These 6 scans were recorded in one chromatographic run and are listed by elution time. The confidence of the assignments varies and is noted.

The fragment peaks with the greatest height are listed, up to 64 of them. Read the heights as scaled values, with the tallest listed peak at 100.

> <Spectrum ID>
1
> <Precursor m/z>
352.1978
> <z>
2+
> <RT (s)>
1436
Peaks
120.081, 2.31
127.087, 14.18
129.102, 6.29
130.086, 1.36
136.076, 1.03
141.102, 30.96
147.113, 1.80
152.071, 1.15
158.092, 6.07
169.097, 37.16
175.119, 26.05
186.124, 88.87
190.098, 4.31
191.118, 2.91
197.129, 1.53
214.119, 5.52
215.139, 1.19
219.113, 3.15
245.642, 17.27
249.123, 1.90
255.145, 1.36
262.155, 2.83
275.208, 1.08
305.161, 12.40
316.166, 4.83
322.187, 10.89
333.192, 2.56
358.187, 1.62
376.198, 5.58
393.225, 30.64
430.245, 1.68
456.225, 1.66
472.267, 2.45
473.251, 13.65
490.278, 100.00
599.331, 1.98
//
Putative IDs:
* FGAGVPR (60%)
Peak identities: 120.081: imm. F | 158.092: y1-NH3 | 175.119: y1 | 255.145: y2-NH3

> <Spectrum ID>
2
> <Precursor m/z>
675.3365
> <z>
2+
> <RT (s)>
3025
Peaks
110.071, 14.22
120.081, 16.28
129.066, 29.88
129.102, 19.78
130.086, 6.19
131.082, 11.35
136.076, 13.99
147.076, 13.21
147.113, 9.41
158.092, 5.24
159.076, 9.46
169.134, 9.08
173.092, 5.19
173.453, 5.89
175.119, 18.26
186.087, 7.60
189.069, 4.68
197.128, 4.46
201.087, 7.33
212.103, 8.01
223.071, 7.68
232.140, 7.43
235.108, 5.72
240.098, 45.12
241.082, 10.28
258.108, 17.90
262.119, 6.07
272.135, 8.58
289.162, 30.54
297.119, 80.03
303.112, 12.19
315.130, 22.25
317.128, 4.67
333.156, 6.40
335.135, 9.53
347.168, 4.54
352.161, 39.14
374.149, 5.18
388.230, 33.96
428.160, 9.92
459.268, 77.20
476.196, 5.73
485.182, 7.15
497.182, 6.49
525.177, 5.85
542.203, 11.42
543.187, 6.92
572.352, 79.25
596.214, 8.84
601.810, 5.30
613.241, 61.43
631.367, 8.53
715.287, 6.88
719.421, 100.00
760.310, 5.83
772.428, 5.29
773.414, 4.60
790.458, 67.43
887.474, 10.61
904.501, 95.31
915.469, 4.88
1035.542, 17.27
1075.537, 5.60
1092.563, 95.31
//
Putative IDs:
* EQGMNAFLAVNR (99%)
Modified residues: none; Precursor mass error: +2.0 ppm; Matched intensity: 75%; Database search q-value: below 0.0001; Order not fixed by the main ion series: E1-Q2
Peak identities: 120.081: imm. F | 158.092: y1-NH3 | 175.119: y1 | 186.087: int. QG | 189.069: int. GM | 240.098: b2-H2O | 241.082: b2-NH3 | 258.108: b2 | 272.135: y2-NH3 | 289.162: y2 | 297.119: b3-H2O | 303.112: int. GMN | 315.130: b3 | 317.128: int. QGM | 333.156: int. NAF | 374.149: int. GMNA | 388.230: y3 | 428.160: b4-H2O | 459.268: y4 | 542.203: b5-H2O | 543.187: b5-NH3 | 572.352: y5 | 613.241: b6-H2O | 719.421: y6 | 760.310: b7-H2O | 790.458: y7 | 887.474: y8-NH3 | 904.501: y8 | 1035.542: y9 | 1075.537: y10-NH3 | 1092.563: y10

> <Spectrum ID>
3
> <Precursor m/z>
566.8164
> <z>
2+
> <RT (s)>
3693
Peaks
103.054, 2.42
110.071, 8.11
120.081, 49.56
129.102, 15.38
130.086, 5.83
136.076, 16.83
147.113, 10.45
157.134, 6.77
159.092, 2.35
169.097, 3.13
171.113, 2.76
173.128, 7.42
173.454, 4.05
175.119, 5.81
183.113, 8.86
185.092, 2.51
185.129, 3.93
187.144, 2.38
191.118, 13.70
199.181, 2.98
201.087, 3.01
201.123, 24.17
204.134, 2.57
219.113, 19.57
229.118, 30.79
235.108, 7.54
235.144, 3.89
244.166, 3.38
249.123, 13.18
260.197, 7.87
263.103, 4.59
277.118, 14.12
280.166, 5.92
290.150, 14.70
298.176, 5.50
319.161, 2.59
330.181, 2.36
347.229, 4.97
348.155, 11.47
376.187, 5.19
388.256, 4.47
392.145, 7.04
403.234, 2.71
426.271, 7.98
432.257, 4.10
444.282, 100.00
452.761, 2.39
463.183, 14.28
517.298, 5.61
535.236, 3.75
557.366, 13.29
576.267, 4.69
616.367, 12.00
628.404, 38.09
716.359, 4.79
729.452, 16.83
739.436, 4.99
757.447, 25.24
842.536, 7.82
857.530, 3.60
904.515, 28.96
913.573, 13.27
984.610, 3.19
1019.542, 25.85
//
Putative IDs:
* IDFEAIPSLK (99%)
Modified residues: none; Precursor mass error: +0.6 ppm; Matched intensity: 70%; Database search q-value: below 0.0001; Organism: Sulfurospirillum multivorans; Order not fixed by the main ion series: none
Peak identities: 120.081: imm. F | 129.102: y1-H2O | 130.086: y1-NH3 | 147.113: y1 | 157.134: int. AI-CO | 185.092: int. PS | 185.129: int. AI | 201.087: int. EA | 201.123: a2 | 229.118: b2 | 235.108: int. DF-CO | 249.123: int. FE-CO | 260.197: y2 | 263.103: int. DF | 277.118: int. FE | 280.166: int. IPS-H2O | 298.176: int. IPS | 347.229: y3 | 348.155: int. FEA | 376.187: b3 | 392.145: int. DFE | 426.271: y4-H2O | 444.282: y4 | 452.761: y8^2 | 463.183: int. DFEA | 557.366: y5 | 576.267: b5 | 628.404: y6 | 739.436: y7-H2O | 757.447: y7 | 904.515: y8 | 1019.542: y9

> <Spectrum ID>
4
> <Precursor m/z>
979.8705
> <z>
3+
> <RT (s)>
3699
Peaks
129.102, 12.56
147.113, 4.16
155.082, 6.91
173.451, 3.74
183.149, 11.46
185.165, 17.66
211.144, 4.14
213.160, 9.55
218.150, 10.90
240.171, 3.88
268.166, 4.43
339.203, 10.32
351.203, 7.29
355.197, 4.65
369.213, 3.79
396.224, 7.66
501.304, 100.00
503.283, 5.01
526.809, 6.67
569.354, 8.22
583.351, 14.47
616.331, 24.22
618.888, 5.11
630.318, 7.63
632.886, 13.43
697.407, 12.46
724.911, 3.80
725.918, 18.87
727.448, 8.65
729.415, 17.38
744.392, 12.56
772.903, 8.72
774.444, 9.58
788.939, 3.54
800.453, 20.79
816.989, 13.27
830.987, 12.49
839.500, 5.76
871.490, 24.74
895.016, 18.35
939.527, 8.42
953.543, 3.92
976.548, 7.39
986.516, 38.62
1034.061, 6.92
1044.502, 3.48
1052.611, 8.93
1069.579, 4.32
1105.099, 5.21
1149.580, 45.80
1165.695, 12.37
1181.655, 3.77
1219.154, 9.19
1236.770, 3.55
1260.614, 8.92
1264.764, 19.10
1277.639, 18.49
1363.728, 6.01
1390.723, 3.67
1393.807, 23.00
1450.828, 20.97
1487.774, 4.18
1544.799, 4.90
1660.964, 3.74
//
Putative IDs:
* IVKETRPDLLVEGPIQYDAAIDPSVAK (99%)
Modified residues: none; Precursor mass error: +1.3 ppm; Matched intensity: 90%; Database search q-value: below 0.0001; Organism: Sulfurospirillum multivorans; Order not fixed by the main ion series: I1-V2, K3-R6, P7-D8, P23-V25
Peak identities: 129.102: y1-H2O | 147.113: y1 | 155.082: int. GP | 183.149: int. PI-CO | 185.165: a2 | 211.144: int. PI | 213.160: b2 | 218.150: y2 | 268.166: int. GPI | 339.203: int. PIQ | 355.197: int. PSVA | 396.224: int. GPIQ | 501.304: y5 | 526.809: b9^2 | 583.351: b10^2 | 616.331: y6 | 630.318: y12-H2O^2 | 632.886: b11^2 | 697.407: b12^2 | 725.918: b13^2 | 727.448: b6 | 729.415: y7 | 744.392: y14^2 | 772.903: y15^2 | 774.444: b14^2 | 800.453: y8 | 830.987: b15^2 | 871.490: y9 | 895.016: b16^2 | 939.527: b8 | 976.548: b17^2 | 986.516: y10 | 1034.061: b18^2 | 1052.611: b9 | 1069.579: b19^2 | 1105.099: b20^2 | 1149.580: y11 | 1165.695: b10 | 1219.154: b22^2 | 1236.770: a11 | 1260.614: y12-NH3 | 1264.764: b11 | 1277.639: y12 | 1390.723: y13 | 1393.807: b12 | 1450.828: b13 | 1487.774: y14 | 1544.799: y15 | 1660.964: b15

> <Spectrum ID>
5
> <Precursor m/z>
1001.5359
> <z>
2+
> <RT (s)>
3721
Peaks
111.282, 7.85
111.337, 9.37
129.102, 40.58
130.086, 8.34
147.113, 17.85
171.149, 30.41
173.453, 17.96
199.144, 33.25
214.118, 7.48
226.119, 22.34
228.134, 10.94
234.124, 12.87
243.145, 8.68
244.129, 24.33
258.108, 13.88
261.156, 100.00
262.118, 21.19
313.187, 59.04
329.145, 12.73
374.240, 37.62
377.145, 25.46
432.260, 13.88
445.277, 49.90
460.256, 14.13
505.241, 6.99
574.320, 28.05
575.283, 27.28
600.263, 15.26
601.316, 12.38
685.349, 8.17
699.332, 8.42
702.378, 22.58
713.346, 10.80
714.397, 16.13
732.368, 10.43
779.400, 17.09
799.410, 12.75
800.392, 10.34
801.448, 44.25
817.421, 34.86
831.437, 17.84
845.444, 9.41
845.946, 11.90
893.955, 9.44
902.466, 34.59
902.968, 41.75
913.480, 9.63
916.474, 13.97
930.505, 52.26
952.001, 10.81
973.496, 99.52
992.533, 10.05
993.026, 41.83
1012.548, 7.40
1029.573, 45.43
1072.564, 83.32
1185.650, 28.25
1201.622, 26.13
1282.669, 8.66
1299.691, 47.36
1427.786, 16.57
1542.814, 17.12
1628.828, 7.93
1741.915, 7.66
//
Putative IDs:
* VVNFDKNIVGDVQEAINK (99%)
Modified residues: none; Precursor mass error: +2.1 ppm; Matched intensity: 92%; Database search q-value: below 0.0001; Order not fixed by the main ion series: none
Peak identities: 129.102: y1-H2O | 130.086: y1-NH3 | 147.113: y1 | 171.149: a2 | 199.144: b2 | 214.118: int. VN | 228.134: int. NI | 234.124: int. NF-CO | 243.145: y2-H2O | 244.129: y2-NH3 | 258.108: int. QE | 261.156: y2 | 262.118: int. NF | 313.187: b3 | 329.145: int. QEA | 374.240: y3 | 377.145: int. NFD | 432.260: a4 | 445.277: y4 | 460.256: b4 | 505.241: int. NFDK | 574.320: y5 | 575.283: b5 | 601.316: b11^2 | 685.349: y6-NH3 | 702.378: y6 | 714.397: y13^2 | 779.400: b14^2 | 799.410: b7-H2O | 800.392: b7-NH3 | 801.448: y7 | 817.421: b7 | 845.444: y15^2 | 845.946: y15^2 iso1 | 893.955: y16-NH3^2 | 902.466: y16^2 | 902.968: y16^2 iso1 | 913.480: b8-NH3 | 916.474: y8 | 930.505: b8 | 952.001: y17^2 | 973.496: y9 | 992.533: precursor-H2O^2 | 993.026: precursor-NH3^2 | 1012.548: b9-NH3 | 1029.573: b9 | 1072.564: y10 | 1185.650: y11 | 1201.622: b11 | 1282.669: b12-H2O | 1299.691: y12 | 1427.786: y13 | 1542.814: y14 | 1628.828: b15 | 1741.915: b16

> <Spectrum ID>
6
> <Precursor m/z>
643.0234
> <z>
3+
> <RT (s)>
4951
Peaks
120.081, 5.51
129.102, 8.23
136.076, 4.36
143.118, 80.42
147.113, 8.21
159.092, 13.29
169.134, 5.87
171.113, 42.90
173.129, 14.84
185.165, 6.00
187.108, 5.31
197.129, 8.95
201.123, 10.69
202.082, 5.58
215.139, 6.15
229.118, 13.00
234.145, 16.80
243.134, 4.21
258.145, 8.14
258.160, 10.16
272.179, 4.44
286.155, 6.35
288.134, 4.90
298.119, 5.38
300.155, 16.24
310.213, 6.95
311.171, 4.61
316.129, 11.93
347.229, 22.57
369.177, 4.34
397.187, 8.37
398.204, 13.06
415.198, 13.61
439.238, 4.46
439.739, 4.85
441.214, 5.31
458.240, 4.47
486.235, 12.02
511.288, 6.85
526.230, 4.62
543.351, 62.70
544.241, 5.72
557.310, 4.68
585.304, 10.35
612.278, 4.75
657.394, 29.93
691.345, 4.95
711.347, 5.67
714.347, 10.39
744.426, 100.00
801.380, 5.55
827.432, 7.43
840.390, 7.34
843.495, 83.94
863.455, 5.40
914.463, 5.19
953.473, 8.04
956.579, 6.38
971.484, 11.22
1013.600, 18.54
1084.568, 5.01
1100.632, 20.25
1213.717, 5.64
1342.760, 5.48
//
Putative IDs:
* GIEWVELSGIVSNPVLSK (99%)
Modified residues: none; Precursor mass error: +1.1 ppm; Matched intensity: 91%; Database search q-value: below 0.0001; Organism: Sulfurospirillum multivorans; Order not fixed by the main ion series: G1-I2, P14-V15
Peak identities: 129.102: y1-H2O | 143.118: a2 | 147.113: y1 | 159.092: imm. W | 169.134: int. PV-CO | 171.113: b2 | 173.129: int. LS-CO | 187.108: int. VS | 197.129: int. PV | 201.123: int. LS | 202.082: int. SN | 215.139: y4-NH3^2 | 229.118: int. VE | 234.145: y2 | 243.134: int. IE | 258.145: int. LSG | 258.160: int. WV-CO | 272.179: y5^2 | 286.155: int. WV | 288.134: int. EW-CO | 298.119: int. EW-H2O | 300.155: b3 | 310.213: int. PVL | 311.171: int. NPV | 316.129: int. EW | 347.229: y3 | 397.187: int. EWV-H2O | 398.204: int. VSNP | 415.198: int. EWV | 458.240: a4 | 486.235: b4 | 543.351: y5 | 544.241: int. EWVE | 557.310: a5 | 585.304: b5 | 657.394: y6 | 714.347: b6 | 744.426: y7 | 827.432: b7 | 843.495: y8 | 914.463: b8 | 953.473: b9-H2O | 956.579: y9 | 971.484: b9 | 1013.600: y10 | 1084.568: b10 | 1100.632: y11 | 1213.717: y12 | 1342.760: y13

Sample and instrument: Species listed for the study: Sulfurospirillum multivorans and Sulfurospirillum cavolei NBRC 109482. Experimental condition: material: cells; extract: crude extract, short SDS gel cleanup. Cleavage enzyme: trypsin. Acquisition details: instrument Orbitrap Fusion, fragmentation HCD.